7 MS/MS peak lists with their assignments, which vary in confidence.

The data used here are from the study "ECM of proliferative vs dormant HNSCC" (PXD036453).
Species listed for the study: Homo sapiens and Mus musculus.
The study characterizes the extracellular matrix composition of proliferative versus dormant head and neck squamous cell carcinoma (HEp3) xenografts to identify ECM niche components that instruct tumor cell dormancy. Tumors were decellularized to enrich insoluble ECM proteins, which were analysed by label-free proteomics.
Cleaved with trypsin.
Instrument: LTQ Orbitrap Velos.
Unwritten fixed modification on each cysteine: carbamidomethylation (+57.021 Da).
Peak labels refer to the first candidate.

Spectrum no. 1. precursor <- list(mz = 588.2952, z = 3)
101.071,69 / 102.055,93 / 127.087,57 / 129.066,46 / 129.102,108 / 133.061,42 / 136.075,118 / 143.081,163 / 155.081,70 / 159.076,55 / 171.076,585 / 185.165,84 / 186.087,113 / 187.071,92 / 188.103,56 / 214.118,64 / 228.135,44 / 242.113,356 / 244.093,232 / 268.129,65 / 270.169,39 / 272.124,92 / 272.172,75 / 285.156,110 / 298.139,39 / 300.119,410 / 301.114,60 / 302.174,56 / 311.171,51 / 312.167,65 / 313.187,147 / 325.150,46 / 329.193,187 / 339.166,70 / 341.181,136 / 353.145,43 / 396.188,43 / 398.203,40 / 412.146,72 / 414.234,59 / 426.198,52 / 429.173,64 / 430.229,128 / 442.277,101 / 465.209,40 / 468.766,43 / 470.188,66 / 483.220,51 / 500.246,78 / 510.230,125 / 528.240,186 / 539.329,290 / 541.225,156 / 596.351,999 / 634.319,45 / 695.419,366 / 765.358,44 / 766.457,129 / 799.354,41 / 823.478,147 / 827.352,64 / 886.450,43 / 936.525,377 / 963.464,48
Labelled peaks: 272.172 (y2), 329.193 (y3), 442.277 (y4), 539.329 (y5), 270.169 (y5++), 596.351 (y6), 695.419 (y7), 766.457 (y8), 823.478 (y9), 936.525 (y10), 468.766 (y10++), 129.066 (b2), 244.093 (b3), 429.173 (b5), 528.240 (b6), 827.352 (b9), 312.167 (y3-NH3), 412.146 (b5-NH3), 510.230 (b6-H2O), 101.071 (a2), 500.246 (a6), 799.354 (a9), 127.087 (int. GP-CO), 143.081 (int. P[+15.9949]G-CO), 155.081 (int. GP), 159.076 (int. GE-CO), 171.076 (int. P[+15.9949]G), 186.087 (int. QG), 187.071 (int. GE), 228.135 (int. GAV), 242.113 (int. P[+15.9949]GA), 285.156 (int. QGV), 300.119 (int. P[+15.9949]GE), 301.114 (int. GDQ), 341.181 (int. P[+15.9949]GAV), 398.203 (int. QGVP[+15.9949]), 470.188 (int. P[+15.9949]GEP[+15.9949]G), 541.225 (int. P[+15.9949]GEP[+15.9949]GA), 102.055 (Imm-E)
Proposed sequence: AGDQGVP[+15.9949]GEP[+15.9949]GAVGPLGPR
Confidence in the match: likely, 70%
Not ruled out: something unlisted - long shot, 30%

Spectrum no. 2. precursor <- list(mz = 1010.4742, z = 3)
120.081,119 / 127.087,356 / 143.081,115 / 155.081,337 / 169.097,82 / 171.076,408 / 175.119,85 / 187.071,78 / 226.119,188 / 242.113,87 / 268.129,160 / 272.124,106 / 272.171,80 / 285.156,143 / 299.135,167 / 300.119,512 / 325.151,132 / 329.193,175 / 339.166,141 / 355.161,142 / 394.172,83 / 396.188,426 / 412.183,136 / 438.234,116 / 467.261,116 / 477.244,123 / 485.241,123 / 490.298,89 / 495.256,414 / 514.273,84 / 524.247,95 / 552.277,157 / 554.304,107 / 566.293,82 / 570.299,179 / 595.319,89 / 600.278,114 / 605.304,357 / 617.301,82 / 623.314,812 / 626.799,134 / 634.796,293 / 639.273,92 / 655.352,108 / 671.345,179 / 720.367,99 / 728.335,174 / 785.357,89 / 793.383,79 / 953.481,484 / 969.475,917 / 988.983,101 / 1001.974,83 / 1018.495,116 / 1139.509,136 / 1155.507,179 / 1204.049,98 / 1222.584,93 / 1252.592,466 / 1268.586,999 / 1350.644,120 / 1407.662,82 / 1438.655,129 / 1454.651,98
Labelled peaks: 175.119 (y1), 272.171 (y2), 329.193 (y3), 570.299 (y6), 671.345 (y7), 969.475 (y10), 485.241 (y10++), 1268.586 (y13), 634.796 (y13++), 1454.651 (y15), 1204.049 (y25++), 155.081 (b2), 268.129 (b3), 325.151 (b4), 396.188 (b5), 495.256 (b6), 552.277 (b7), 623.314 (b8), 793.383 (b10), 1018.495 (b12), 1222.584 (b14), 1350.644 (b15), 1407.662 (b16), 477.244 (b6-H2O), 605.304 (b8-H2O), 127.087 (a2), 467.261 (a6), 595.319 (a8), 143.081 (int. P[+15.9949]G-CO), 169.097 (int. PA), 171.076 (int. P[+15.9949]G), 187.071 (int. GE), 226.119 (int. PQ), 242.113 (int. P[+15.9949]GA), 272.124 (int. TGP[+15.9949]), 285.156 (int. GAVG), 299.135 (int. P[+15.9949]GQ), 300.119 (int. GEP[+15.9949]), 339.166 (int. PP[+15.9949]GA), 355.161 (int. PAGE), 438.234 (int. PP[+15.9949]GAV), 600.278 (int. P[+15.9949]GPQGF), 120.081 (Imm-F)
Proposed sequence: GPP[+15.9949]GAVGAP[+15.9949]GPQGFQGPAGEP[+15.9949]GEP[+15.9949]GQTGP[+15.9949]AGPR
Confidence in the match: toss-up, 55%
Not ruled out: GPP[+15.9949]GAVGAP[+15.9949]GPQGFQGP[+15.9949]AGEPGEP[+15.9949]GQTGP[+15.9949]AGPR - long shot, 10%; something unlisted - long shot, 35%
The fragments leave the site open.

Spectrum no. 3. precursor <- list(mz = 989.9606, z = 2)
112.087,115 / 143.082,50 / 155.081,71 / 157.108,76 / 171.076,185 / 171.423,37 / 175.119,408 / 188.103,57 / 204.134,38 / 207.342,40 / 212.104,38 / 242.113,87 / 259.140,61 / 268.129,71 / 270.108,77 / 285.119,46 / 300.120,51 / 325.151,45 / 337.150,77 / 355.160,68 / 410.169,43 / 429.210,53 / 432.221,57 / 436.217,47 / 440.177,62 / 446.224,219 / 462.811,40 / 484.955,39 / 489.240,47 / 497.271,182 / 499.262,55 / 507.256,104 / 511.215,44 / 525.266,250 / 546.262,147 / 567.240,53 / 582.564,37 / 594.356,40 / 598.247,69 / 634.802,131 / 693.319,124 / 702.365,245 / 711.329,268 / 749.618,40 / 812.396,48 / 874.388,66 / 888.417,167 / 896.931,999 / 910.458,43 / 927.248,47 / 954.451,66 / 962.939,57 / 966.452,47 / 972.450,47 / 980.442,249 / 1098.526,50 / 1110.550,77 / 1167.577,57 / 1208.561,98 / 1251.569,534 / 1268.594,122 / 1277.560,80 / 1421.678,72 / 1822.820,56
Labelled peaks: 175.119 (y1), 432.221 (y4), 489.240 (y5), 546.262 (y6), 702.365 (y7), 1098.526 (y11), 1268.594 (y13), 634.802 (y13++), 896.931 (y19++), 300.120 (b3), 598.247 (b7), 711.329 (b8), 1277.560 (b14), 157.108 (y1-H2O), 1251.569 (y13-NH3), 1421.678 (y15-NH3), 693.319 (b8-H2O), 143.082 (int. P[+15.9949]G-CO), 155.081 (int. GP), 171.076 (int. P[+15.9949]G), 242.113 (int. GPS), 268.129 (int. P[+15.9949]GP), 285.119 (int. GGP[+15.9949]G), 325.151 (int. GPP[+15.9949]G), 355.160 (int. P[+15.9949]GPS), 525.266 (int. P[+15.9949]GPSGL), 567.240 (int. P[+15.9949]GPP[+15.9949]GE), 112.087 (Imm-R-NH3)
Proposed sequence: GEP[+15.9949]GPSGLP[+15.9949]GPP[+15.9949]GERGGP[+15.9949]GSR
Confidence in the match: likely, 70%
Not ruled out: something unlisted - long shot, 30%

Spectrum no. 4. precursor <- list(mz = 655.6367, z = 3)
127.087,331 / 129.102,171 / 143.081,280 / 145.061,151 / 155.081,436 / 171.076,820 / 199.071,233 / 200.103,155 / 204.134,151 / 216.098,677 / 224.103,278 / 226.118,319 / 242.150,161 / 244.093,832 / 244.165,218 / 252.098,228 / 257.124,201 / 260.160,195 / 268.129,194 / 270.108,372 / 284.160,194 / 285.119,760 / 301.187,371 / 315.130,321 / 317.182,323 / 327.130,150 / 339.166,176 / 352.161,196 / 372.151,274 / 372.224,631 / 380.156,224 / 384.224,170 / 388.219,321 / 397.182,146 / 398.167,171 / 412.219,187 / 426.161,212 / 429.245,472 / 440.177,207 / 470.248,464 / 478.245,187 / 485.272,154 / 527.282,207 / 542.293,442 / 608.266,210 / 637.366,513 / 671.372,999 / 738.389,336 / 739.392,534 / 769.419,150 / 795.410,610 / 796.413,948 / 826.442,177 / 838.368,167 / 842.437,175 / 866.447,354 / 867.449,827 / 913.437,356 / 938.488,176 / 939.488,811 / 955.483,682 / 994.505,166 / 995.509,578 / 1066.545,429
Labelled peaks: 260.160 (y2), 317.182 (y3), 388.219 (y4), 671.372 (y7), 842.437 (y9), 955.483 (y10), 478.245 (y10++), 270.108 (b3), 440.177 (b5), 608.266 (b7), 129.102 (y1-H2O), 242.150 (y2-H2O), 252.098 (b3-H2O), 145.061 (a2)
Proposed sequence: DGPP[+15.9949]GPAGNSGSP[+15.9949]GNP[+15.9949]GIAGP[+15.9949]K
Confidence in the match: long shot, 30%
Not ruled out: DGPP[+15.9949]GP[+15.9949]AGNSGSP[+15.9949]GNP[+15.9949]GIAGPK - long shot, 5%; something unlisted - likely, 65%
The fragments leave the site open.

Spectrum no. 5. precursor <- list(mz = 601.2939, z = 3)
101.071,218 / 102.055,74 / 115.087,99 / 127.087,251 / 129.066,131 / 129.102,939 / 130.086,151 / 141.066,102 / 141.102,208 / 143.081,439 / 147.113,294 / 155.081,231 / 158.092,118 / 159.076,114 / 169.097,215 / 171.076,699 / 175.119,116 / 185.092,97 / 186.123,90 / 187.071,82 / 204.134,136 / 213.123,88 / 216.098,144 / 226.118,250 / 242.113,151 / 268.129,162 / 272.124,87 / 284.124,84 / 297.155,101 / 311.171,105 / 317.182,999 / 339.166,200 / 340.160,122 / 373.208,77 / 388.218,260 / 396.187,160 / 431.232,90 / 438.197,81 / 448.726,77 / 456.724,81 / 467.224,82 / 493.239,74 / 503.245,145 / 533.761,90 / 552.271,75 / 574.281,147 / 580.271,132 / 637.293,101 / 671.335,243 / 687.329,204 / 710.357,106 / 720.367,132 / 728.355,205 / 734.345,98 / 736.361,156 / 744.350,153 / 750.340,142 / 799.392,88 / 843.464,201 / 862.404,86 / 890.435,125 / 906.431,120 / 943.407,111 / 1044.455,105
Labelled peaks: 147.113 (y1), 204.134 (y2), 317.182 (y3), 503.245 (y5), 574.281 (y6), 671.335 (y7), 728.355 (y8), 799.392 (y9), 448.726 (y10++), 533.761 (y12++), 736.361 (b9), 906.431 (b11), 130.086 (y1-NH3), 186.123 (y2-H2O), 129.102 (a2), 226.118 (int. GPA), 242.113 (int. GAP[+15.9949]), 268.129 (int. P[+15.9949]GP), 284.124 (int. GP[+15.9949]P[+15.9949]), 297.155 (int. PAGA), 339.166 (int. P[+15.9949]GPA), 396.187 (int. P[+15.9949]GPAG), 467.224 (int. P[+15.9949]GPAGA), 493.239 (int. P[+15.9949]GPAGP), 102.055 (Imm-E)
Proposed sequence: VGP[+15.9949]P[+15.9949]GPAGAP[+15.9949]GPAGPAGEP[+15.9949]GK
Confidence in the match: long shot, 35%
Not ruled out: VGPP[+15.9949]GP[+15.9949]AGAP[+15.9949]GPAGPAGEP[+15.9949]GK - long shot, 30%; something unlisted - long shot, 35%
The fragments leave the site open.

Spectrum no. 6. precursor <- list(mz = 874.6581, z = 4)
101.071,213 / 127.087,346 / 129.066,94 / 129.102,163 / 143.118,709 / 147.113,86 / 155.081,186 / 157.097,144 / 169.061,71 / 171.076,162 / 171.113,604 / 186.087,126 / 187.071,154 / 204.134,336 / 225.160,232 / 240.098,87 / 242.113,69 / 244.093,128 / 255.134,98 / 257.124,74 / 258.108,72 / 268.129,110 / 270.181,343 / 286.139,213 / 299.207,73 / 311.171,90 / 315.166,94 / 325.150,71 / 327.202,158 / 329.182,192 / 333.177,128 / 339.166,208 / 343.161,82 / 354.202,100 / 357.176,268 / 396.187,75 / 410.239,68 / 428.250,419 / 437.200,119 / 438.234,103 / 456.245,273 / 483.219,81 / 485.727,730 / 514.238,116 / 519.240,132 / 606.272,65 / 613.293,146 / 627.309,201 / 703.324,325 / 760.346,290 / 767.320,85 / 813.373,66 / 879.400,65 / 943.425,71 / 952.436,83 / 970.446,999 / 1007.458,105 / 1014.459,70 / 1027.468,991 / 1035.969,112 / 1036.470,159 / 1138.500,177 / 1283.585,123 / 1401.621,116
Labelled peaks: -
Proposed sequence: not identified

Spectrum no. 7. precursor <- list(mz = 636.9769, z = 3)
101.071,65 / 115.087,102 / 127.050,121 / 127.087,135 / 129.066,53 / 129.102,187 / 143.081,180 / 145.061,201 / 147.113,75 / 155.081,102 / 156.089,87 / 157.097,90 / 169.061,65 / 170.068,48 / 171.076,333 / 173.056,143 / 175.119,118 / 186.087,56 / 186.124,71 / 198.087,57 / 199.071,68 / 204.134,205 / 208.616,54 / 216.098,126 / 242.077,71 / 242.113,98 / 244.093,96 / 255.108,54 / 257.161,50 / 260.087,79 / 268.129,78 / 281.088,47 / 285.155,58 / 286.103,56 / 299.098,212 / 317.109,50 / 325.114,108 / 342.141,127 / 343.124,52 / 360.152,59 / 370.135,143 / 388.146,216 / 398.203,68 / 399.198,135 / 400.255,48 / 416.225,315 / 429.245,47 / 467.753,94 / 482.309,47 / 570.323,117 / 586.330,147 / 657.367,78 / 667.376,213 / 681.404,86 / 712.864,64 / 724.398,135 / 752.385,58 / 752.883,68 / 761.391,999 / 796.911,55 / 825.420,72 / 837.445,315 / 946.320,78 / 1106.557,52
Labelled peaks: 175.119 (y1), 416.225 (y4), 208.616 (y4++), 586.330 (y6), 657.367 (y7), 712.864 (y15++), 761.391 (y16++), 796.911 (y17++), 825.420 (y18++), 173.056 (b2), 260.087 (b3), 317.109 (b4), 388.146 (b5), 399.198 (y4-NH3), 285.155 (y6-NH3++), 752.385 (y16-H2O++), 752.883 (y16-NH3++), 242.077 (b3-H2O), 299.098 (b4-H2O), 370.135 (b5-H2O), 145.061 (a2), 360.152 (a5), 101.071 (int. GA-CO), 127.087 (int. PG-CO), 129.066 (int. GA), 143.081 (int. P[+15.9949]G-CO), 155.081 (int. PG), 171.076 (int. P[+15.9949]G), 198.087 (int. SGA-H2O), 216.098 (int. SGA), 242.113 (int. P[+15.9949]GA), 268.129 (int. GPP[+15.9949])
Proposed sequence: GDSGAPGERGPP[+15.9949]GTAGIP[+15.9949]GAR
Confidence in the match: long shot, 35%
Not ruled out: something unlisted - likely, 65%